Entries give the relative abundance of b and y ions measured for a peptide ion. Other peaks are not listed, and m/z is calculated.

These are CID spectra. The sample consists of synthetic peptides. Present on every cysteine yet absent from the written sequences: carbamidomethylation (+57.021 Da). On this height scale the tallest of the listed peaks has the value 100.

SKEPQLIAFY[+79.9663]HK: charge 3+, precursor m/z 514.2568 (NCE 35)
> 147.1128 | 1 [y(1)]
> 173.0921 | 3 [b(3)^2]
> 216.1343 | 18 [b(2)]
> 284.1717 | 6 [y(2)]
> 285.6477 | 4 [b(5)^2]
> 337.6385 | 12 [y(4)^2]
> 342.1898 | 18 [b(6)^2]
> 345.1768 | 18 [b(3)]
> 373.1571 | 34 [y(5)^2]
> 398.7318 | 20 [b(7)^2]
> 429.6991 | 32 [y(6)^2]
> 434.2504 | 7 [b(8)^2]
> 442.2296 | 5 [b(4)]
> 486.2411 | 69 [y(7)^2]
> 507.7846 | 32 [b(9)^2]
> 527.2014 | 16 [y(3)]
> 550.2704 | 3 [y(8)^2]
> 570.2882 | 16 [b(5)]
> 598.7968 | 58 [y(9)^2]
> 629.2994 | 4 [b(10)^2]
> 663.3181 | 29 [y(10)^2]
> 674.2698 | 46 [y(4)]
> 683.3723 | 48 [b(6)]
> 697.8289 | 8 [b(11)^2]
> 727.3656 | 7 [y(11)^2]
> 745.3069 | 100 [y(5)]
> 796.4564 | 14 [b(7)]
> 858.3910 | 17 [y(6)]
> 867.4935 | 5 [b(8)]
> 971.4750 | 5 [y(7)]

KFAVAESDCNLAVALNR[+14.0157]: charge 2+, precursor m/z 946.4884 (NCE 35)
> 303.1775 | 5 [y(2)]
> 347.2078 | 4 [b(3)]
> 416.2616 | 10 [y(3)]
> 446.2762 | 10 [b(4)]
> 487.2987 | 43 [y(4)]
> 517.3133 | 9 [b(5)]
> 586.3671 | 27 [y(5)]
> 618.2899 | 5 [b(11)^2]
> 623.8141 | 1 [y(11)^2]
> 646.3559 | 24 [b(6)]
> 657.4042 | 35 [y(6)]
> 688.3354 | 3 [y(12)^2]
> 703.3427 | 4 [b(13)^2]
> 723.8539 | 4 [y(13)^2]
> 733.3879 | 9 [b(7)]
> 738.8612 | 2 [b(14)^2]
> 770.4883 | 17 [y(7)]
> 773.3881 | 6 [y(14)^2]
> 808.9067 | 2 [y(15)^2]
> 848.4149 | 33 [b(8)]
> 852.4247 | 2 [b(16)^2]
> 882.4409 | 22 [y(16)^2]
> 884.5312 | 22 [y(8)]
> 1008.4455 | 6 [b(9)]
> 1044.5619 | 62 [y(9)]
> 1122.4884 | 6 [b(10)]
> 1159.5889 | 31 [y(10)]
> 1235.5725 | 21 [b(11)]
> 1246.6208 | 100 [y(11)]
> 1306.6096 | 16 [b(12)]
> 1375.6635 | 57 [y(12)]
> 1405.6780 | 38 [b(13)]
> 1446.7006 | 82 [y(13)]
> 1476.7151 | 13 [b(14)]
> 1545.7689 | 20 [y(14)]
> 1589.7992 | 11 [b(15)]
> 1616.8060 | 21 [y(15)]
> 1703.8422 | 9 [b(16)]
> 1763.8745 | 4 [y(16)]

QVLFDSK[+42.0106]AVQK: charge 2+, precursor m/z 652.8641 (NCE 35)
> 228.1343 | 13 [b(2)]
> 275.1714 | 15 [y(2)]
> 341.2183 | 18 [b(3)]
> 374.2398 | 17 [y(3)]
> 445.2769 | 32 [y(4)]
> 482.7585 | 31 [y(8)^2]
> 488.2867 | 9 [b(4)]
> 515.7820 | 1 [b(9)^2]
> 539.3006 | 29 [y(9)^2]
> 588.8348 | 1 [y(10)^2]
> 603.3137 | 10 [b(5)]
> 615.3824 | 22 [y(5)]
> 690.3457 | 3 [b(6)]
> 702.4145 | 52 [y(6)]
> 817.4414 | 100 [y(7)]
> 860.4512 | 7 [b(7)]
> 931.4883 | 8 [b(8)]
> 964.5098 | 67 [y(8)]
> 1030.5568 | 12 [b(9)]
> 1077.5939 | 71 [y(9)]
> 1158.6154 | 12 [b(10)]
> 1176.6624 | 1 [y(10)]

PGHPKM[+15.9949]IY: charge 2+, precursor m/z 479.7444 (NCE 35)
> 182.0812 | 8 [y(1)]
> 292.1404 | 16 [b(3)]
> 295.1652 | 3 [y(2)]
> 332.6654 | 2 [b(6)^2]
> 389.1932 | 100 [b(4)]
> 402.7073 | 27 [y(6)^2]
> 431.2180 | 4 [y(7)^2]
> 442.2006 | 3 [y(3)]
> 517.2881 | 4 [b(5)]
> 570.2956 | 2 [y(4)]
> 664.3235 | 2 [b(6)]
> 667.3484 | 25 [y(5)]
> 777.4076 | 5 [b(7)]
> 804.4073 | 2 [y(6)]

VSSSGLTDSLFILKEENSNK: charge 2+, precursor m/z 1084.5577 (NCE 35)
> 348.1878 | 5 [y(3)]
> 418.1932 | 2 [b(5)]
> 462.2307 | 13 [y(4)]
> 531.2773 | 4 [b(6)]
> 591.2733 | 16 [y(5)]
> 611.3273 | 2 [y(10)^2]
> 632.3250 | 6 [b(7)]
> 667.8694 | 2 [y(11)^2]
> 711.3854 | 9 [y(12)^2]
> 720.3159 | 45 [y(6)]
> 724.9034 | 2 [b(14)^2]
> 747.3519 | 17 [b(8)]
> 768.8989 | 2 [y(13)^2]
> 789.4247 | 2 [b(15)^2]
> 819.4227 | 15 [y(14)^2]
> 834.3840 | 4 [b(9)]
> 848.4108 | 71 [y(7)]
> 853.9460 | 2 [b(16)^2]
> 875.9647 | 9 [y(15)^2]
> 904.4755 | 23 [y(16)^2]
> 910.9675 | 10 [b(17)^2]
> 947.4680 | 21 [b(10)]
> 954.4835 | 11 [b(18)^2]
> 961.4949 | 100 [y(8)]
> 991.5074 | 24 [y(18)^2]
> 1011.5049 | 10 [b(19)^2]
> 1035.0234 | 19 [y(19)^2]
> 1074.5790 | 36 [y(9)]
> 1094.5364 | 6 [b(11)]
> 1207.6205 | 16 [b(12)]
> 1221.6473 | 74 [y(10)]
> 1320.7046 | 16 [b(13)]
> 1334.7314 | 22 [y(11)]
> 1421.7634 | 80 [y(12)]
> 1448.7996 | 4 [b(14)]
> 1536.7904 | 28 [y(13)]
> 1577.8422 | 12 [b(15)]
> 1637.8381 | 34 [y(14)]
> 1706.8848 | 16 [b(16)]
> 1750.9221 | 4 [y(15)]
> 1807.9436 | 4 [y(16)]
> 1820.9276 | 6 [b(17)]
> 1894.9757 | 2 [y(17)]
> 1907.9597 | 3 [b(18)]

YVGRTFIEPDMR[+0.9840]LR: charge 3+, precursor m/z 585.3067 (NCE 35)
> 175.1190 | 1 [y(1)]
> 263.1390 | 10 [b(2)]
> 288.2030 | 6 [y(2)]
> 362.6925 | 2 [b(6)^2]
> 394.7078 | 100 [y(6)^2]
> 419.2345 | 11 [b(7)^2]
> 445.2881 | 4 [y(3)]
> 459.2291 | 8 [y(7)^2]
> 476.2616 | 2 [b(4)]
> 483.7558 | 52 [b(8)^2]
> 515.7711 | 2 [y(8)^2]
> 532.2822 | 6 [b(9)^2]
> 576.3286 | 8 [y(4)]
> 577.3093 | 4 [b(5)]
> 655.3159 | 3 [b(11)^2]
> 691.3556 | 5 [y(5)]
> 717.8798 | 4 [y(11)^2]
> 724.3777 | 5 [b(6)]
> 733.8585 | 3 [b(12)^2]
> 746.3904 | 94 [y(12)^2]
> 788.4083 | 88 [y(6)]
> 790.4005 | 9 [b(13)^2]
> 795.9247 | 5 [y(13)^2]
> 837.4617 | 16 [b(7)]
> 917.4509 | 9 [y(7)]
> 966.5043 | 61 [b(8)]

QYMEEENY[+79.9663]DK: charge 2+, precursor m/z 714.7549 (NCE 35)
> 262.1397 | 15 [y(2)]
> 292.1292 | 15 [b(2)]
> 374.6311 | 4 [y(5)^2]
> 423.1697 | 12 [b(3)]
> 439.1524 | 4 [y(6)^2]
> 503.6737 | 9 [y(7)^2]
> 505.1694 | 35 [y(3)]
> 552.2123 | 14 [b(4)]
> 569.1939 | 79 [y(8)^2]
> 619.2123 | 75 [y(4)]
> 650.7256 | 36 [y(9)^2]
> 681.2549 | 18 [b(5)]
> 748.2549 | 67 [y(5)]
> 810.2974 | 4 [b(6)]
> 877.2975 | 100 [y(6)]
> 924.3404 | 4 [b(7)]
> 1006.3401 | 82 [y(7)]
> 1137.3806 | 55 [y(8)]
> 1167.3700 | 4 [b(8)]
> 1282.3970 | 9 [b(9)]
> 1300.4440 | 4 [y(9)]

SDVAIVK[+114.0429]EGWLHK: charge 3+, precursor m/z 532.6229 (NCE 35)
> 203.0663 | 7 [b(2)]
> 284.1717 | 1 [y(2)]
> 302.1347 | 10 [b(3)]
> 320.6819 | 1 [y(5)^2]
> 373.1718 | 5 [b(4)]
> 486.2558 | 4 [b(5)]
> 506.2722 | 13 [y(7)^2]
> 507.2667 | 3 [b(9)^2]
> 555.8063 | 27 [y(8)^2]
> 583.3351 | 1 [y(4)]
> 585.3243 | 2 [b(6)]
> 612.3484 | 22 [y(9)^2]
> 640.3566 | 2 [y(5)]
> 647.8669 | 100 [y(10)^2]
> 656.8484 | 1 [b(11)^2]
> 697.4012 | 53 [y(11)^2]
> 725.3779 | 1 [b(12)^2]
> 754.9146 | 6 [y(12)^2]
> 769.3992 | 1 [y(6)]

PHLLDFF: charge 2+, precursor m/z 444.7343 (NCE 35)
> 166.0863 | 47 [y(1)]
> 235.1190 | 16 [b(2)]
> 313.1547 | 30 [y(2)]
> 348.2030 | 15 [b(3)]
> 362.1949 | 9 [b(6)^2]
> 428.1816 | 11 [y(3)]
> 461.2871 | 20 [b(4)]
> 541.2657 | 8 [y(4)]
> 576.3140 | 33 [b(5)]
> 654.3497 | 3 [y(5)]
> 723.3824 | 100 [b(6)]

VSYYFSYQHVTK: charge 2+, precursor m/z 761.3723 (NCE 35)
> 248.1605 | 7 [y(2)]
> 347.2289 | 6 [y(3)]
> 350.1711 | 6 [b(3)]
> 484.2878 | 22 [y(4)]
> 505.2587 | 7 [y(8)^2]
> 513.2344 | 5 [b(4)]
> 586.7904 | 23 [y(9)^2]
> 612.3464 | 17 [y(5)]
> 660.3028 | 7 [b(5)]
> 668.3220 | 79 [y(10)^2]
> 688.3195 | 1 [b(11)^2]
> 711.8381 | 29 [y(11)^2]
> 747.3348 | 1 [b(6)]
> 775.4097 | 29 [y(6)]
> 862.4418 | 90 [y(7)]
> 910.3981 | 2 [b(7)]
> 1009.5101 | 100 [y(8)]
> 1038.4567 | 5 [b(8)]
> 1172.5735 | 36 [y(9)]
> 1175.5156 | 12 [b(9)]
> 1274.5841 | 21 [b(10)]
> 1335.6368 | 8 [y(10)]
> 1375.6317 | 10 [b(11)]
> 1422.6688 | 1 [y(11)]

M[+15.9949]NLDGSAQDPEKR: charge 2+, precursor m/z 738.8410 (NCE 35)
> 262.0856 | 8 [b(2)]
> 303.2139 | 22 [y(2)]
> 375.1697 | 11 [b(3)]
> 465.7356 | 1 [y(8)^2]
> 490.1966 | 22 [b(4)]
> 494.2463 | 11 [y(9)^2]
> 529.3093 | 100 [y(4)]
> 547.2181 | 2 [b(5)]
> 551.7598 | 3 [y(10)^2]
> 608.3018 | 7 [y(11)^2]
> 634.2501 | 2 [b(6)]
> 644.3362 | 12 [y(5)]
> 665.3233 | 3 [y(12)^2]
> 705.2872 | 2 [b(7)]
> 772.3948 | 7 [y(6)]
> 833.3458 | 4 [b(8)]
> 843.4319 | 11 [y(7)]
> 930.4639 | 11 [y(8)]
> 948.3727 | 39 [b(9)]
> 987.4854 | 61 [y(9)]
> 1102.5123 | 18 [y(10)]
> 1174.4681 | 11 [b(11)]
> 1215.5964 | 4 [y(11)]
> 1302.5631 | 2 [b(12)]

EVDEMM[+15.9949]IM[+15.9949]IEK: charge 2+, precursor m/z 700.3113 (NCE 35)
> 229.1183 | 8 [b(2)]
> 276.1554 | 21 [y(2)]
> 344.1452 | 3 [b(3)]
> 389.2395 | 47 [y(3)]
> 398.7008 | 3 [y(6)^2]
> 464.2210 | 14 [y(7)^2]
> 473.1878 | 12 [b(4)]
> 528.7423 | 12 [y(8)^2]
> 536.2748 | 98 [y(4)]
> 586.2558 | 92 [y(9)^2]
> 604.2283 | 11 [b(5)]
> 635.7900 | 6 [y(10)^2]
> 649.3589 | 76 [y(5)]
> 751.2637 | 11 [b(6)]
> 796.3943 | 100 [y(6)]
> 864.3478 | 20 [b(7)]
> 927.4348 | 95 [y(7)]
> 1011.3832 | 18 [b(8)]
> 1056.4774 | 20 [y(8)]
> 1124.4673 | 18 [b(9)]
> 1171.5044 | 61 [y(9)]
> 1253.5098 | 21 [b(10)]
> 1270.5728 | 2 [y(10)]

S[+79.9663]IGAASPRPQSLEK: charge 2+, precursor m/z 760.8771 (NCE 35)
> 276.1554 | 2 [y(2)]
> 281.0897 | 1 [b(2)]
> 338.1112 | 2 [b(3)]
> 389.2395 | 2 [y(3)]
> 409.1483 | 1 [b(4)]
> 476.2715 | 5 [y(4)]
> 477.7720 | 1 [y(8)^2]
> 521.2880 | 9 [y(9)^2]
> 556.8066 | 15 [y(10)^2]
> 566.7610 | 2 [b(11)^2]
> 592.3251 | 15 [y(11)^2]
> 604.3301 | 1 [y(5)]
> 620.8359 | 78 [y(12)^2]
> 677.3779 | 100 [y(13)^2]
> 701.3828 | 12 [y(6)]
> 820.3713 | 8 [b(8)]
> 857.4839 | 2 [y(7)]
> 954.5367 | 19 [y(8)]
> 1041.5687 | 19 [y(9)]
> 1045.4827 | 2 [b(10)]
> 1112.6058 | 6 [y(10)]
> 1132.5146 | 1 [b(11)]
> 1183.6429 | 1 [y(11)]
> 1245.5988 | 4 [b(12)]
> 1374.6414 | 9 [b(13)]

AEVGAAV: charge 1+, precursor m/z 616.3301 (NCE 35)
> 300.1554 | 4 [b(3)]
> 317.1819 | 5 [y(4)]
> 357.1768 | 3 [b(4)]
> 416.2504 | 30 [y(5)]
> 428.2140 | 36 [b(5)]
> 499.2511 | 100 [b(6)]